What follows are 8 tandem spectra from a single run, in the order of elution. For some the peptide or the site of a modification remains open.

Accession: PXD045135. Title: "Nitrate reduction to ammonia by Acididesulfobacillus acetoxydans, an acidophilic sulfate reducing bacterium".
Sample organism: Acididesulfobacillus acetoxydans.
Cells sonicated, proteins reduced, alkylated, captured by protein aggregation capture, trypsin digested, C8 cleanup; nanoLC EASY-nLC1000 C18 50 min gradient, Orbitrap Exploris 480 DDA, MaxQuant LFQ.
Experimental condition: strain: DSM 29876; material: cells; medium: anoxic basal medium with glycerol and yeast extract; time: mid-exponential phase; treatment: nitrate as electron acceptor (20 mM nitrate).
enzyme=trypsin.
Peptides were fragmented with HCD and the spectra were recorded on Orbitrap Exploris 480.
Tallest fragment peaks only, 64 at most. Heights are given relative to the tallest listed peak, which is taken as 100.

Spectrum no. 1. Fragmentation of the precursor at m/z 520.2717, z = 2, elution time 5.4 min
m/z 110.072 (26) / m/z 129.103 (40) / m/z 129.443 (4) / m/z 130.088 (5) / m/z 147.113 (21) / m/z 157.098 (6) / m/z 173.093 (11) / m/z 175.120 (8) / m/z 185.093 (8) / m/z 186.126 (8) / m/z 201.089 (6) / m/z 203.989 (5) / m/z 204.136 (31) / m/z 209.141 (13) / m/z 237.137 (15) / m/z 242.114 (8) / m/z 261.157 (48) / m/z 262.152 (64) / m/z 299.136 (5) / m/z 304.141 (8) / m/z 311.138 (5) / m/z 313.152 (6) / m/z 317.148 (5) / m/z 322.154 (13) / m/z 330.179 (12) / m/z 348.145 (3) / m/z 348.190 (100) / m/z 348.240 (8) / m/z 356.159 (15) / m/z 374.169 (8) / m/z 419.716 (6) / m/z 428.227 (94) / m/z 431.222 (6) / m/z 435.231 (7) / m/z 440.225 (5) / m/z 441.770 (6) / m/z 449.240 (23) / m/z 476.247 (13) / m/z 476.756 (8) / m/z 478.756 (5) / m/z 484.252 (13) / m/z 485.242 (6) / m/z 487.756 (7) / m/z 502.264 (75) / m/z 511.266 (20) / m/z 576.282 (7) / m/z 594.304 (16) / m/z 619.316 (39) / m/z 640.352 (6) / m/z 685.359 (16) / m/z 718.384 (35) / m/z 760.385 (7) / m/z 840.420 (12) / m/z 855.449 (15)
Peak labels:
  110.072 imm. H
  157.098 a2
  175.120 y1
  185.093 b2
  262.152 y2
  304.141 b3-H2O
  322.154 b3
  419.716 y7-NH3++
  428.227 y7++
  476.756 y8++
  511.266 precursor-H2O++
  619.316 y5
  718.384 y6
  760.385 b7-H2O
  855.449 y7
Possible sequences:
#1 SPHVNKDSR (confidence 99%)
Measured neutral mass: 1038.529 Da; Residues whose order the peaks leave open: N5-D7

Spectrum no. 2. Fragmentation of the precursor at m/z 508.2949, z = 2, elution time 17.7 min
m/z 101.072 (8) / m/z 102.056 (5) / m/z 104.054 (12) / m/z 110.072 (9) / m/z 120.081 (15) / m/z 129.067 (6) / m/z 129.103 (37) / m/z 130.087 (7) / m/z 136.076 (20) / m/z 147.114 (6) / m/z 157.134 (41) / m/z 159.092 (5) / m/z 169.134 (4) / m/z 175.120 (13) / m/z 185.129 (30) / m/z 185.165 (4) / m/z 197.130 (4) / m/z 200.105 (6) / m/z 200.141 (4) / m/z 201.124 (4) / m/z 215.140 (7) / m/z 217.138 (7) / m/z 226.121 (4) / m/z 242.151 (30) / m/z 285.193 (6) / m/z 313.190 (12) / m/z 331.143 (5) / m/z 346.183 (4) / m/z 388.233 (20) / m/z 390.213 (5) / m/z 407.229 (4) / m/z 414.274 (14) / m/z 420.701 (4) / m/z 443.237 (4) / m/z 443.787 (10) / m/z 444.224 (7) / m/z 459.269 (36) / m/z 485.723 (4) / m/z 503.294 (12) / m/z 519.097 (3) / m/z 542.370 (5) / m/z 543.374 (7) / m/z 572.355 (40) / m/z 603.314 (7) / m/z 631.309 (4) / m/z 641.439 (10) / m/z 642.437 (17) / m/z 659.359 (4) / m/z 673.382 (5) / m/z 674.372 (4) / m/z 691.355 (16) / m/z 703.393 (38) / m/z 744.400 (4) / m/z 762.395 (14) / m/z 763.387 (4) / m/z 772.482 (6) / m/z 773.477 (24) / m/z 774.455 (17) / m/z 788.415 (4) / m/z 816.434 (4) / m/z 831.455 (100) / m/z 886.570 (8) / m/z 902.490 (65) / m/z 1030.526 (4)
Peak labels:
  101.072 int. AG-CO
  104.054 imm. M
  129.067 int. AG
  157.134 a2
  175.120 y1
  185.129 b2
  200.105 int. AGA
  242.151 b3
  285.193 a4
  313.190 b4
  331.143 int. AGAM
  388.233 y4
  443.237 y10-NH3++
  444.224 b5
  459.269 y5
  572.355 y6
  703.393 y7
  831.455 y9
  902.490 y10
Possible sequences:
#1 IAGAMLAGGVR (confidence 99%)
Measured neutral mass: 1014.575 Da; Residues whose order the peaks leave open: G8-V10

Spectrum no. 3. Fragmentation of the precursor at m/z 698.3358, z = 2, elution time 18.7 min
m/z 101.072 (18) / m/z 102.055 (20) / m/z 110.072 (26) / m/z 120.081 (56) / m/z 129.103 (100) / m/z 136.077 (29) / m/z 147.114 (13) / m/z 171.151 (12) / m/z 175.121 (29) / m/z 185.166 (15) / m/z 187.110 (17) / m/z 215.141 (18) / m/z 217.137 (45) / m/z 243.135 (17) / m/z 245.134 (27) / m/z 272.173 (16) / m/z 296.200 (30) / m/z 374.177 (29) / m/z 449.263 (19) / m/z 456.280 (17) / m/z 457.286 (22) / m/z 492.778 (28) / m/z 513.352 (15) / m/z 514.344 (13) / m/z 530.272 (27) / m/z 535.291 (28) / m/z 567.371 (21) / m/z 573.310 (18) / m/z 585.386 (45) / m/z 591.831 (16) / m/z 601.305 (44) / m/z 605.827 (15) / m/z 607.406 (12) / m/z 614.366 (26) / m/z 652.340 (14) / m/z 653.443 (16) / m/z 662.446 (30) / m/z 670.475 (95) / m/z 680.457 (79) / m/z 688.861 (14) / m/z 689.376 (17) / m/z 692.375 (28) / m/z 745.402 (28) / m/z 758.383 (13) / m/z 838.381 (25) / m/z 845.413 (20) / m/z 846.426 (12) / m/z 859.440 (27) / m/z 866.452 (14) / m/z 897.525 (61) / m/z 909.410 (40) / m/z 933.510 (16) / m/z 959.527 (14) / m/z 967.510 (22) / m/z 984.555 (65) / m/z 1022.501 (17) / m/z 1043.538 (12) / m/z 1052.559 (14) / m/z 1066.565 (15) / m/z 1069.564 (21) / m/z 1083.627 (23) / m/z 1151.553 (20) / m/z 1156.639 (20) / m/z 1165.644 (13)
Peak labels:
  101.072 imm. Q
  102.055 imm. E
  175.121 y1
  217.137 a2
  245.134 b2
  374.177 b3
  838.381 y7
  845.413 y8-CH4SO
  909.410 y8
  1022.501 y9
  1151.553 y10
Possible sequences:
#1 MLELAEM[+15.9949]TGQTR (confidence 90%)
Measured neutral mass: 1394.657 Da; Residues whose order the peaks leave open: M1-L2, E6-T11

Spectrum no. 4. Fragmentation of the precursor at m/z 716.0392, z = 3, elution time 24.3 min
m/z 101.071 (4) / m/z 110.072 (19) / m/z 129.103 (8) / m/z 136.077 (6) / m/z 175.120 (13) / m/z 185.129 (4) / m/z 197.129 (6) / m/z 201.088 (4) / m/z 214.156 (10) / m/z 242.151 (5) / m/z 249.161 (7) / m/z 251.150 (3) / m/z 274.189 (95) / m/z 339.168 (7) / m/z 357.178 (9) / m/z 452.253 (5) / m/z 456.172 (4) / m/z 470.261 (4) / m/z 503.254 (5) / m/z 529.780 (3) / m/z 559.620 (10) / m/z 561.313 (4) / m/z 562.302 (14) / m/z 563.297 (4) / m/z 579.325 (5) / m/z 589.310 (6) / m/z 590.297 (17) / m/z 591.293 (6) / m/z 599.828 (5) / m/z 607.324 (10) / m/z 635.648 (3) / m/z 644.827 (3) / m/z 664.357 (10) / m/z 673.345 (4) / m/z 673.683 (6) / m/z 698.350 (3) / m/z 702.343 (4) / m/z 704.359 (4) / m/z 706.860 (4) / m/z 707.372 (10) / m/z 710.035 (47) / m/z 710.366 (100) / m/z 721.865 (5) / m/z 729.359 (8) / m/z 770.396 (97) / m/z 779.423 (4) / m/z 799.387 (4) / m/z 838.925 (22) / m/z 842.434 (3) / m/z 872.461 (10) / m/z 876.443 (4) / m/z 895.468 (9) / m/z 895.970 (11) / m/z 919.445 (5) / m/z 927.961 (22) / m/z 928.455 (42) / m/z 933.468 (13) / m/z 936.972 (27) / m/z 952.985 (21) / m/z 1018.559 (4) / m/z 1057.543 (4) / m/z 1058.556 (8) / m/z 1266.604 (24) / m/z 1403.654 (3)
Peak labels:
  101.071 a1
  110.072 imm. H
  175.120 y1
  214.156 a2
  242.151 b2
  251.150 int. LH
  274.189 y2
  339.168 b3-H2O
  357.178 b3
  452.253 b4-H2O
  456.172 int. PEGGD
  470.261 b4
  503.254 y5
  579.325 a5
  589.310 b5-H2O
  590.297 b5-NH3
  599.828 y11++
  607.324 b5
  664.357 y12++
  698.350 int. PDELSR
  710.035 precursor-H2O+++
  710.366 precursor-NH3+++
  721.865 y13++
  729.359 y7
  770.396 y14++
  838.925 y15++
  842.434 y8
  895.468 y16++
  895.970 y16++ iso1
  927.961 b17-H2O++
  928.455 b17-NH3++
  936.972 b17++
  952.985 y17++
Possible sequences:
#1 QLDLHPDELSRIPEGGDVR (confidence 99%)
Measured neutral mass: 2145.096 Da; Residues whose order the peaks leave open: Q1-L2, L9-R11, P13-E14, G15-D17

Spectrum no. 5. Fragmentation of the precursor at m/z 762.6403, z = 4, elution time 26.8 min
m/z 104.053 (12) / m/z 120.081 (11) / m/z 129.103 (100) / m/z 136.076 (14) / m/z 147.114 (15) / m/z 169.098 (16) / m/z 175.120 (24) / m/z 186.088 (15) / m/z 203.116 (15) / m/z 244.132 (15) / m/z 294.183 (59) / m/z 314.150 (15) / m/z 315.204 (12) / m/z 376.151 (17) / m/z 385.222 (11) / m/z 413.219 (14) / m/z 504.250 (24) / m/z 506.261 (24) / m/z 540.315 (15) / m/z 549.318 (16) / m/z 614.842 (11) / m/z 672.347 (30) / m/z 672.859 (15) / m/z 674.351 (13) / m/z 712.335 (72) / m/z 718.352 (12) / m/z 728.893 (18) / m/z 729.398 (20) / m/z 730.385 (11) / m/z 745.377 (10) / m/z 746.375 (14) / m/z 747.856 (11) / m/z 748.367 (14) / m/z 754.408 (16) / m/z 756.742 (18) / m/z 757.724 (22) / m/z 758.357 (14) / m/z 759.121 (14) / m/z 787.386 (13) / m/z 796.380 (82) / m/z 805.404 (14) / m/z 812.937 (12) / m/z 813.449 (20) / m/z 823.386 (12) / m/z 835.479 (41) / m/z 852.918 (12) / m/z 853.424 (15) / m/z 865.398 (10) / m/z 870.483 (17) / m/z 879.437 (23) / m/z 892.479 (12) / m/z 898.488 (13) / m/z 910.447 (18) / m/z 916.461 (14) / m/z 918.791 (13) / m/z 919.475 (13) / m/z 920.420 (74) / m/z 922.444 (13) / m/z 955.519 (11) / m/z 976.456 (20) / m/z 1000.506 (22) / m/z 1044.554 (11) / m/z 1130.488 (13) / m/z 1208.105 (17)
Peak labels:
  104.053 imm. M
  120.081 imm. F
  129.103 y1-H2O
  136.076 imm. Y
  147.114 y1
  169.098 int. PA
  186.088 b3
  244.132 int. DK
  294.183 y2
  314.150 b4
  376.151 int. PYD
  385.222 a5
  413.219 b5
  504.250 int. PYDK
  506.261 y4
  540.315 b11-H2O++
  549.318 b11++
  614.842 b12++
  672.347 b13++
  712.335 y12++
  728.893 b14++
  729.398 b14++ iso1
  747.856 y13++
  787.386 y14-H2O++
  796.380 y14++
  812.937 b16++
  852.918 y15++
  853.424 y15++ iso1
  870.483 b9
  910.447 y16++
  918.791 b26+++
  920.420 y8
  1000.506 b19++
Possible sequences:
#1 AGGQVTKLDKVMDLPAPYDKPGMEPDFK (confidence 99%)
Measured neutral mass: 3046.532 Da; Residues whose order the peaks leave open: A1-G3, T6-D9, K10-V11, P17-D19, P21-E24, P25-D26

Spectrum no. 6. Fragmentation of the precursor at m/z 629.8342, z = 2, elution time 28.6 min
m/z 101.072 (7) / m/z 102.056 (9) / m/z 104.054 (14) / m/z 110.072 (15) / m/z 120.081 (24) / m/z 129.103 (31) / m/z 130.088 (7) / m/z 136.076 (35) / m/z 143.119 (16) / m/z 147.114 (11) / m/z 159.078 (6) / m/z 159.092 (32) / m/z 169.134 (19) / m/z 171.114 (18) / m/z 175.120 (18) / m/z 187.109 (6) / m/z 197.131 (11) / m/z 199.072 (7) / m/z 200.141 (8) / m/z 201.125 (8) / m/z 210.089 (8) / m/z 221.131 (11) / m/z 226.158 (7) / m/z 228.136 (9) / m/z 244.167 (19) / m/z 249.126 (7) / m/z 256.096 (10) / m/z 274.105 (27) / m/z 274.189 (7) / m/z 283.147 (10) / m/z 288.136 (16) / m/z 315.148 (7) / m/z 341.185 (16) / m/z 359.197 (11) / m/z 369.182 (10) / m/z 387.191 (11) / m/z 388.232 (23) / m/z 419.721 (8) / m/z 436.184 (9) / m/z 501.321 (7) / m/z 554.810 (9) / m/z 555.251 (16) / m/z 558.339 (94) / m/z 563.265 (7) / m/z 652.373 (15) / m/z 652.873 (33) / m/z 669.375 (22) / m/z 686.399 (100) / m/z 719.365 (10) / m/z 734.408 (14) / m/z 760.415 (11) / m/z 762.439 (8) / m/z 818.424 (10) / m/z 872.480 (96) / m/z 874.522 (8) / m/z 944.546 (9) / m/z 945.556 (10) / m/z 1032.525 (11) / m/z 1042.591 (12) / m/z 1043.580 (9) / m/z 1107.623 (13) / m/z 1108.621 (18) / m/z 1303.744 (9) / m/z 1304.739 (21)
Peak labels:
  101.072 imm. Q
  102.056 a1
  143.119 int. GL-CO
  159.092 imm. W
  171.114 int. GL
  175.120 y1
  199.072 b2-H2O
  228.136 int. GLG
  256.096 b3-H2O
  274.105 b3
  274.189 y2
  315.148 int. WQ
  359.197 a4
  369.182 b4-H2O
  387.191 b4
  388.232 y4
  501.321 y5
  558.339 y6
  669.375 y7-NH3
  686.399 y7
  872.480 y8
  1042.591 y10
Possible sequences:
#1 ESGLWQGLGGVR (confidence 99%)
Measured neutral mass: 1257.654 Da; Residues whose order the peaks leave open: E1-S2

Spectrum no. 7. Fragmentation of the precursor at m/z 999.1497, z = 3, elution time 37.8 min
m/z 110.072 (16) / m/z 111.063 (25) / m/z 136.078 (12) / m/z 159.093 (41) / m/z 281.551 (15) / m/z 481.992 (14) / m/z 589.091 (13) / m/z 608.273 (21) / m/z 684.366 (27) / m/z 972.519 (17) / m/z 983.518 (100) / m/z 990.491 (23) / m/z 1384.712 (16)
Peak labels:
  110.072 imm. H
  136.078 imm. Y
  159.093 imm. W
  608.273 b6
  684.366 y6
  983.518 y9
  1384.712 y12
Possible sequences:
#1 EAAQHAPDLEYSWLNTWPTTPSPDLR (confidence 60%)
Measured neutral mass: 2994.427 Da

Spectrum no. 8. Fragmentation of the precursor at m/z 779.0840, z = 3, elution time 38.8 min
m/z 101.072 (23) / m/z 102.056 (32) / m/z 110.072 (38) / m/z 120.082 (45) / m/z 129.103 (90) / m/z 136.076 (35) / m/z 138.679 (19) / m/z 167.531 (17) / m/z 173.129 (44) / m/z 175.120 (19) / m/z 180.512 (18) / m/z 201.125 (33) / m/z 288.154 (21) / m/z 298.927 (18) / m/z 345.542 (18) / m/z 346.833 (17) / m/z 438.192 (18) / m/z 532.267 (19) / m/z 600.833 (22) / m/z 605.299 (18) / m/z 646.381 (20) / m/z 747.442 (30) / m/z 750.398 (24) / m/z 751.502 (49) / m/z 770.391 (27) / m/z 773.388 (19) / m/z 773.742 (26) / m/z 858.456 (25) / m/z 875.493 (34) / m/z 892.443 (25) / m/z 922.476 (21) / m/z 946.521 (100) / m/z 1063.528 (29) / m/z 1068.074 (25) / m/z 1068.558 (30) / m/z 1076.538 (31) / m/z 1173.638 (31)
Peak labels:
  101.072 imm. Q
  102.056 imm. E
  120.082 imm. F
  129.103 y1-H2O
  173.129 a2
  201.125 b2
  532.267 b11++
  646.381 y6
  747.442 y7
  858.456 y8-NH3
  875.493 y8
  946.521 y9
  1063.528 b11
  1068.074 y21++
  1173.638 y11
Possible sequences:
#1 SLGGSDRFATAVNIAQTLGSLEK (confidence 90%)
Measured neutral mass: 2334.230 Da; Residues whose order the peaks leave open: S1-L2, G3-A11, N13-I14, L18-K23